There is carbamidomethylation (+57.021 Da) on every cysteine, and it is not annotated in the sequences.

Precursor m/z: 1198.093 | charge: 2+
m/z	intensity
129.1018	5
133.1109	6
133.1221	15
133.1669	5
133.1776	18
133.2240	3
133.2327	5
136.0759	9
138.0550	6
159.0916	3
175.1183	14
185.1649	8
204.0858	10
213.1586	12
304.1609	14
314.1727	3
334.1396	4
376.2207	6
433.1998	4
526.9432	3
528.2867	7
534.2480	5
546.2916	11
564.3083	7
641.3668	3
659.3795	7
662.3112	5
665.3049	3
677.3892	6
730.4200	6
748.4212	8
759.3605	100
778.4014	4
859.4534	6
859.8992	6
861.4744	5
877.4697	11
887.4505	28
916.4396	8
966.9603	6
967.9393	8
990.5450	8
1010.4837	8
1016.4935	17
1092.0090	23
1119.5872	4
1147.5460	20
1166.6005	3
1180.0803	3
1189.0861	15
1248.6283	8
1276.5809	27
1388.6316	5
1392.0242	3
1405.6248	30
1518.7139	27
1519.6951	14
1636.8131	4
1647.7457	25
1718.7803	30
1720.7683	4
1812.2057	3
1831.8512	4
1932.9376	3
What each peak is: y6 at 759.3605, y11 at 1405.6248, y14 at 1718.7803, y7 at 887.4505, y10 at 1276.5809, y12 at 1518.7139, y13 at 1647.7457, y18++ at 1092.0090, y9 at 1147.5460, y8 at 1016.4935, prec-H2O++ at 1189.0861, y1 at 175.1183, y2 at 304.1609, b2 at 213.1586, b5-H2O at 546.2916, b8 at 877.4697, imm(Y) at 136.0759, a2 at 185.1649, b11 at 1248.6283, b7 at 748.4212, y17++ at 1010.4837, b9 at 990.5450, y15++ at 916.4396, b5 at 564.3083, b6-H2O at 659.3795, b7-H2O at 730.4200, b8-H2O at 859.4534, y14++ at 859.8992, y16++ at 966.9603, b3 at 376.2207, b6 at 677.3892, y4 at 534.2480, y5 at 662.3112, y15 at 1831.8512, y3 at 433.1998, b10 at 1119.5872, b14 at 1636.8131, y16 at 1932.9376, internal-LAE at 314.1727
Top hit: LVYSTLAELEEMEKPQTEER (very high)
Chemical formula: C103H167N25O38S
Matched intensity: 79%
Bond coverage: 18 of 19
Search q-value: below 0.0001
Taxon: Marchantia polymorpha
Neutral mass: 2394.171 Da
Stretches of unproven order: L1-V2

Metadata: Sampled organism(s): Marchantia polymorpha. Recorded for this sample: run type: fraction series; material: thallus with rhizoids; pooled conditions: Tak-1, Tak-2, Mpfer-1, Mpmri-1; extract: strong cation exchange fractionation; fraction: SCX fraction 8. Enzymatic digestion was performed using trypsin. The instrument was Q Exactive Plus, and the fragmentation method was HCD.